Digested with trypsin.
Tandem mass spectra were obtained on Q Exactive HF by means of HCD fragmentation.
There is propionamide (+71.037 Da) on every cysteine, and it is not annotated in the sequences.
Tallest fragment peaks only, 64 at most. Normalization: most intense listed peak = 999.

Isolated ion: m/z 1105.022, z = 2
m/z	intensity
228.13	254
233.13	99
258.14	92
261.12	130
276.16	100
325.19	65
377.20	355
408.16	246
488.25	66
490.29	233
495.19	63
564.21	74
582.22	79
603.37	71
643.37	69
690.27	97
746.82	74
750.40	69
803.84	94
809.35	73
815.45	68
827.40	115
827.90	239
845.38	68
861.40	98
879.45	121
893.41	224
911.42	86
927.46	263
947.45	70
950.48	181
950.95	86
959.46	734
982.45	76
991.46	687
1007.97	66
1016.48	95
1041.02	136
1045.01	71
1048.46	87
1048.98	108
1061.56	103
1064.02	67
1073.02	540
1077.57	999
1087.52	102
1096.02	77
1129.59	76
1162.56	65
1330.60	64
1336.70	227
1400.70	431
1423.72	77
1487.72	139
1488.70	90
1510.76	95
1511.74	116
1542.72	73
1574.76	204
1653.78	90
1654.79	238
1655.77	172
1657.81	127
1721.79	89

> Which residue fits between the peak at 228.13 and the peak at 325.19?
Between the peaks lies a gap of 97.06, matching proline (P), for which the residue mass is 97.05.

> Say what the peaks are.
y_2 276.16; y_3 377.20; y_4 490.29; y_5 603.37; y_6 750.40; y_7 879.45; y_9 1129.59; y_11 1400.70; y_12 1487.72; y_13 1574.76; y_14 1721.79; y_14++ 861.40; y_16++ 991.46; b_2 228.13; b_3 325.19; b_4 488.25; b_7 809.35; b_11 1330.60; b_13++ 803.84; y_2-H2O 258.14; y_7-CH4SO 815.45; y_11-CH4SO 1336.70; y_12-CH4SO 1423.72; y_13-CH4SO 1510.76; y_16-CH4SO++ 959.46; y_16-H2O++ 982.45; b_14-CH4SO 1655.77; p-CH4SO++ 1073.02; p-H2O++ 1096.02; internal PYM(+15.99) 408.16; internal PYM(+15.99)S 495.19; internal PYM(+15.99)SS 582.22

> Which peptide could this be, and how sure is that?
  INPYM(+15.99)SSPCHIEM(+15.99)ILTEK: 99%

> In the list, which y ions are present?
y2, y3, y4, y5, y6, y7, y9, y11, y12, y13, y14 and y16.

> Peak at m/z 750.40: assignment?
At m/z 750.40: y_6, corresponding to the last 6 residues (MILTEK), charge 1+.

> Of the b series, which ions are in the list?
b2, b3, b4, b7, b11 and b13.

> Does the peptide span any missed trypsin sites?
Count: 0.